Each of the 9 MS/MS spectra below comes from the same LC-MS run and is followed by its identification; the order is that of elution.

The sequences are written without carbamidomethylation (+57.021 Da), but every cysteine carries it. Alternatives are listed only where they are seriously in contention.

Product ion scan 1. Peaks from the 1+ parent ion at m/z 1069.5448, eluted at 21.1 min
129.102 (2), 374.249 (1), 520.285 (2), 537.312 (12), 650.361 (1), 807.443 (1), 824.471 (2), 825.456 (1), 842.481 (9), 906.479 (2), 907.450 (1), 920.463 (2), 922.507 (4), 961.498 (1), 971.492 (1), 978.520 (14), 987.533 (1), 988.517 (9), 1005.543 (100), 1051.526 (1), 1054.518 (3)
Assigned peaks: 1005.543 parent-CH4SO; 537.312 y4; 922.507 y8; 824.471 b8-CH4SO; 520.285 y4-NH3; 1051.526 parent-H2O
Potential peptides:
1. M(ox)AKADKARY | fairly high, 90%
Mods: oxidation on M1
Bond coverage: 2 of 8
Neutral mass: 1068.538 Da

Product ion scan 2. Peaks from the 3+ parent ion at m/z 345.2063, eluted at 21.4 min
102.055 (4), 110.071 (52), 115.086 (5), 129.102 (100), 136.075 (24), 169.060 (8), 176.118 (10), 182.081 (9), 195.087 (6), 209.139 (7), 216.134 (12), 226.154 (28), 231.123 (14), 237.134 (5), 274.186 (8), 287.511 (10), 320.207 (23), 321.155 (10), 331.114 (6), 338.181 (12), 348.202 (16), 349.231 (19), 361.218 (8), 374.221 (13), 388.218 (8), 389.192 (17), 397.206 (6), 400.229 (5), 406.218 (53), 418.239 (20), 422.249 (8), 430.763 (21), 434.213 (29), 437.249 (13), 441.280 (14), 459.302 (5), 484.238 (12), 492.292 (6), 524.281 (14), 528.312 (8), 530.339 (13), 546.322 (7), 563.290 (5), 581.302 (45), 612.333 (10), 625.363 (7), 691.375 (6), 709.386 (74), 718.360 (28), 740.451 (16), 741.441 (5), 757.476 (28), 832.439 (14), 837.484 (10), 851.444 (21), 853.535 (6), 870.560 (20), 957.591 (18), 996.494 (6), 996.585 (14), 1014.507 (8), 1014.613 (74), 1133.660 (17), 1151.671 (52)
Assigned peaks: 709.386 y6; 136.075 Imm-Y; 484.238 y4; 837.484 y7; 612.333 y5; 182.081 y1; 397.206 y3; 691.375 y6-H2O; 237.134 y6+++
Potential peptides:
1. VPKPKSKSY | fairly high, 90%
Mods: none
Bond coverage: 6 of 8
Neutral mass: 1032.597 Da

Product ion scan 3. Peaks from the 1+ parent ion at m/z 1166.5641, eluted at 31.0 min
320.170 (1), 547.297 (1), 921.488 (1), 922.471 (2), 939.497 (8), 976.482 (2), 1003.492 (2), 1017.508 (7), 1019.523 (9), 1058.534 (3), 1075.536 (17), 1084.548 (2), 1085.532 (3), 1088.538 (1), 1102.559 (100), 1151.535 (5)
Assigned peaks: 1102.559 parent-CH4SO; 1019.523 y8; 922.471 y7; 921.488 b8-CH4SO
Potential peptides:
1. M(ox)PRVQTQQY | fairly high, 90%
Mods: oxidation on M1
Bond coverage: 2 of 8
Neutral mass: 1165.557 Da

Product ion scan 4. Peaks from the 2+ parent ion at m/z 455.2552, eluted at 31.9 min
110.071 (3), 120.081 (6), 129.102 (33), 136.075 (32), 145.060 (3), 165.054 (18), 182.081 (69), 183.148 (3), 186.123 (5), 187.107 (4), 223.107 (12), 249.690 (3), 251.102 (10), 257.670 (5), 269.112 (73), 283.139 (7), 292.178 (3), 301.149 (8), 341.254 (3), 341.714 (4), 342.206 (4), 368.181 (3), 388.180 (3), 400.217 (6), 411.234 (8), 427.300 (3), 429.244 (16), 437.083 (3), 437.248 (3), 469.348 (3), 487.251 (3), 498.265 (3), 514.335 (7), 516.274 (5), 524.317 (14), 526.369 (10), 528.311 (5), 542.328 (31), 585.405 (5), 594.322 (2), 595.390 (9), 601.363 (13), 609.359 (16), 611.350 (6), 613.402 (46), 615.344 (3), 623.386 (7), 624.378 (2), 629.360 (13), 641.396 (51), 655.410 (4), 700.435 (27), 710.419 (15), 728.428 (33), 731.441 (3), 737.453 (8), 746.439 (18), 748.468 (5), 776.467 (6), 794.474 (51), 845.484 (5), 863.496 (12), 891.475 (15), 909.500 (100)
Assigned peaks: 909.500 parent; 269.112 y2; 182.081 y1; 794.474 y7; 641.396 b6; 613.402 a6; 728.428 b7; 136.075 Imm-Y; 542.328 b5; 700.435 a7; 429.244 b4; 609.359 y5; 710.419 b7-H2O; 524.317 b5-H2O; 251.102 y2-H2O; 411.234 b4-H2O; 737.453 y6; 301.149 b3; 283.139 b3-H2O; 623.386 b6-H2O; 514.335 a5; 776.467 y7-H2O; 186.123 internal GK; 187.107 internal VS; 427.300 internal GKKI; 341.254 internal KIV; 145.060 a2; 469.348 internal KKIV; 368.181 y3
Potential peptides:
1. DGKKIVSY | high, 99%
Mods: none
Bond coverage: 7 of 7
Neutral mass: 908.496 Da

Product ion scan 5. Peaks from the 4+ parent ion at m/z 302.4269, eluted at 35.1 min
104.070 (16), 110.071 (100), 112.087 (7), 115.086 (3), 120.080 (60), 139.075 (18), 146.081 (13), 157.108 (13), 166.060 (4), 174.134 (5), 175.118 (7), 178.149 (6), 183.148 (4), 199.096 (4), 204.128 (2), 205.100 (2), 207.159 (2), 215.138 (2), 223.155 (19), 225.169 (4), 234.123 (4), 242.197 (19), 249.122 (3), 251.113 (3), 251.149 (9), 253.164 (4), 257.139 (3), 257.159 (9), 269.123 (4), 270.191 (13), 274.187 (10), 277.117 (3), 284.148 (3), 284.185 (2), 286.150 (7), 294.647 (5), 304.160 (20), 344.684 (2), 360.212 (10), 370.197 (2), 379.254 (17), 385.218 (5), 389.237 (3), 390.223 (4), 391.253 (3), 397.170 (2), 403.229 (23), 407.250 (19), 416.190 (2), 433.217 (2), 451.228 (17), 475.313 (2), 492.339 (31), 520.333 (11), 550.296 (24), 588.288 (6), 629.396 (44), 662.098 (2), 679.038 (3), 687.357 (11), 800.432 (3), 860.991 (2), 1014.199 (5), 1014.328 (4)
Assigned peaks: 110.071 Imm-H; 120.080 Imm-F; 492.339 a4; 550.296 y4; 403.229 y3; 242.197 a2; 223.155 internal LH-CO; 407.250 b3; 379.254 a3; 270.191 b2; 520.333 b4; 687.357 y5; 274.187 y2; 251.149 internal LH; 257.159 y2-NH3; 112.087 Imm-R-NH3; 286.150 internal ER; 385.218 y3-H2O; 390.223 b3-NH3; 253.164 b2-NH3; 249.122 internal FE-CO; 277.117 internal FE; 389.237 b3-H2O; 800.432 y6; 204.128 b3++; 433.217 internal FER
Potential peptides:
1. RLHLHFERV | high, 99%
Mods: none
Bond coverage: 6 of 8
Neutral mass: 1205.678 Da

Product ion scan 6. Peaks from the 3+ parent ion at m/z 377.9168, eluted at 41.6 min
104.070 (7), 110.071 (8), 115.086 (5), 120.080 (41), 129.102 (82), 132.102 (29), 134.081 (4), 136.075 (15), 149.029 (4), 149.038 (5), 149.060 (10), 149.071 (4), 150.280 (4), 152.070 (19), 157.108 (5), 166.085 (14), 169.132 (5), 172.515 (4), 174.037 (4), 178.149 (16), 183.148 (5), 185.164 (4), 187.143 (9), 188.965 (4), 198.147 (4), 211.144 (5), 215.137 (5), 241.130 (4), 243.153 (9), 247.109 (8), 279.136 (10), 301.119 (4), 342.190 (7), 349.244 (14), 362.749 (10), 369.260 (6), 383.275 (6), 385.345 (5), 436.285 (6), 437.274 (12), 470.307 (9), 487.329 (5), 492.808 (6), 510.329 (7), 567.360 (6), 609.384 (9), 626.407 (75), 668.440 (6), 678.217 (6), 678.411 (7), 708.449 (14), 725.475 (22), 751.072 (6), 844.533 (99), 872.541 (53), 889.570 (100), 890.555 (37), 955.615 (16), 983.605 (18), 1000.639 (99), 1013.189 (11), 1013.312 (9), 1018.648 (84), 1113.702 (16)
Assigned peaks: 844.533 y7-H2O; 1000.639 b8; 626.407 b5; 872.541 b7; 120.080 Imm-F; 132.102 y1; 725.475 b6; 983.605 b8-NH3; 708.449 b6-NH3; 470.307 b4; 609.384 b5-NH3; 369.260 b3
Potential peptides:
1. RLVTRVFKL | high, 99%
Mods: none
Bond coverage: 6 of 8
Neutral mass: 1130.729 Da

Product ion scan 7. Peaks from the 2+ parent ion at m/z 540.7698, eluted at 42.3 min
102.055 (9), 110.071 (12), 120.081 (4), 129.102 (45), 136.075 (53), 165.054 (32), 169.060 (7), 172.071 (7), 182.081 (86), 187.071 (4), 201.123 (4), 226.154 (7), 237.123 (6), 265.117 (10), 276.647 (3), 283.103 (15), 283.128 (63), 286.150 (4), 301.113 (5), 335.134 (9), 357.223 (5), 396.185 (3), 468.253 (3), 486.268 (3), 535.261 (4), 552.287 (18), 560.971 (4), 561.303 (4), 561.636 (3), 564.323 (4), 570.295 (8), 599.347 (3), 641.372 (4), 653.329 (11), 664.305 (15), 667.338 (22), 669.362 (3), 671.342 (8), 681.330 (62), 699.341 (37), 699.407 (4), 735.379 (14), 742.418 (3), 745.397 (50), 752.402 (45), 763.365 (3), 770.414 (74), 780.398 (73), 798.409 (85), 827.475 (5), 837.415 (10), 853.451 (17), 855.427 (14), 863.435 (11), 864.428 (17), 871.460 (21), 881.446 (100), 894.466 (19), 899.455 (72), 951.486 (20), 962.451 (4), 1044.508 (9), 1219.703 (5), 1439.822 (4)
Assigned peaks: 881.446 b8-H2O; 182.081 y1; 798.409 b7; 770.414 a7; 780.398 b7-H2O; 899.455 b8; 283.128 y2; 681.330 b6-H2O; 136.075 Imm-Y; 699.341 b6; 667.338 y5; 871.460 a8; 951.486 y8; 894.466 y7; 552.287 b5-H2O; 283.103 b3-H2O; 265.117 y2-H2O; 102.055 a1; 671.342 a6; 570.295 b5; 172.071 internal GN; 169.060 b2-H2O; 301.113 b3; 286.150 internal RE; 201.123 internal VT; 187.071 b2; 486.268 internal REVT; 396.185 b4-H2O; 276.647 b5-H2O++
Potential peptides:
1. EGNLREVTY | high, 99%
Mods: none
Bond coverage: 8 of 8
Neutral mass: 1079.525 Da

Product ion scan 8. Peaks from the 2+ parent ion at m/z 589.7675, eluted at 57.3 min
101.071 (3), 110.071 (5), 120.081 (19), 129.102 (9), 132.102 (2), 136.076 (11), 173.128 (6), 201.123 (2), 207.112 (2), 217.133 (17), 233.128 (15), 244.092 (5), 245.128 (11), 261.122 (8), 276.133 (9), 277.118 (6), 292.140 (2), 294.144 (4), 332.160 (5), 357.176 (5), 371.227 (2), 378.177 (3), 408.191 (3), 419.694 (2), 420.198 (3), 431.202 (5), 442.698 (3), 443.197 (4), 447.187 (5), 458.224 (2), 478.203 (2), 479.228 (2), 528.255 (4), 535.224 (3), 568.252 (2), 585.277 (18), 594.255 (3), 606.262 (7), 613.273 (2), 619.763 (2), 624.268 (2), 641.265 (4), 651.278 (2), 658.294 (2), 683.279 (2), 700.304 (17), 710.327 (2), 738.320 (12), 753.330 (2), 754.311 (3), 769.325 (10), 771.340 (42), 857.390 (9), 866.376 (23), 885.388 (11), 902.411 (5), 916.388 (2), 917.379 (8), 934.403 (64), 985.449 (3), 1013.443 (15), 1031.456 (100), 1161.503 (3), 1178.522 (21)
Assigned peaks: 1031.456 y9; 934.403 y8; 771.340 y7; 1178.522 parent; 120.081 Imm-F; 585.277 y5; 700.304 y6; 217.133 a2; 233.128 internal PY-CO; 1013.443 b9; 885.388 b8; 136.076 Imm-Y; 245.128 b2; 857.390 a8; 276.133 y2-H2O; 261.122 internal PY; 917.379 y8-NH3; 277.118 y2-NH3; 110.071 Imm-H; 244.092 internal ADG; 332.160 internal PYA; 431.202 y3; 447.187 internal PYAD; 443.197 b8++; 294.144 y2; 528.255 y4; 594.255 b5; 985.449 a9; 420.198 internal GPHQ; 101.071 Imm-Q; 408.191 b3; 754.311 y7-NH3; 916.388 y8-H2O; 683.279 y6-NH3; 292.140 internal GPH; 568.252 y5-NH3; 753.330 y7-H2O; 651.278 b6; 479.228 b4
Potential peptides:
1. FPYADGPHQF | high, 99%
Mods: none
Bond coverage: 9 of 9
Neutral mass: 1177.520 Da

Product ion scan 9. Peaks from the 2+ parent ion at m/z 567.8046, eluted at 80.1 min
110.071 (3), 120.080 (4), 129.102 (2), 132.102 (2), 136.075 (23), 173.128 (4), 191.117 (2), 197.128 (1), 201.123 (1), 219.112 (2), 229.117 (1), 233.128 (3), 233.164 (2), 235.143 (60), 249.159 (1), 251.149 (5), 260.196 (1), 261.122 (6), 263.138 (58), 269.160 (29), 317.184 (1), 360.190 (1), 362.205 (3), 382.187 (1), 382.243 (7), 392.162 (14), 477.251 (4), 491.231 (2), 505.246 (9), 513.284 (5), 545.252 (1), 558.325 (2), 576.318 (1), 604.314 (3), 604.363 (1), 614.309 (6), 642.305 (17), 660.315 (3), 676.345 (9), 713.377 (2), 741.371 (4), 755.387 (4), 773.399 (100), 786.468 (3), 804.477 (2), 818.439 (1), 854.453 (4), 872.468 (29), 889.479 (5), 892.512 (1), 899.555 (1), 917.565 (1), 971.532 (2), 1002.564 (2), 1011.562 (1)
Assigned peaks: 773.399 y6; 235.143 a2; 263.138 b2; 872.468 y7; 269.160 y2; 136.075 Imm-Y; 642.305 internal PYMIH; 392.162 internal PYM; 505.246 internal PYMI; 676.345 y5; 382.243 y3; 261.122 internal PY; 513.284 y4; 251.149 y2-H2O; 362.205 b3; 233.128 internal PY-CO; 110.071 Imm-H; 604.314 b5-H2O; 491.231 internal VPYM; 132.102 y1; 971.532 y8; 360.190 internal VPY; 197.128 internal VP; 545.252 internal YMIH; 382.187 internal MIH
Potential peptides:
1. YVVPYMIHL | high, 99%
Mods: none
Bond coverage: 8 of 8
Neutral mass: 1133.595 Da

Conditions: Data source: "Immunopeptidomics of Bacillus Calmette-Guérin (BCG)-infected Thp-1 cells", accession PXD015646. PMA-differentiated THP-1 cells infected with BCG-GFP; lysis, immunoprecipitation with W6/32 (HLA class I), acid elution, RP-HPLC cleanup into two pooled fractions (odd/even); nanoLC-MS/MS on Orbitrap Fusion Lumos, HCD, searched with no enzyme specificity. Experimental condition: organism: Homo sapiens infected with Mycobacterium bovis BCG; strain: THP-1; material: macrophage-like cells (PMA-differentiated); treatment: infection with BCG-GFP; extract: HLA class I-bound peptides (W6/32 immunoprecipitation); fraction: pooled even HPLC fractions. Protease treatment was omitted before the peptides were measured. Spectra from Orbitrap Fusion Lumos.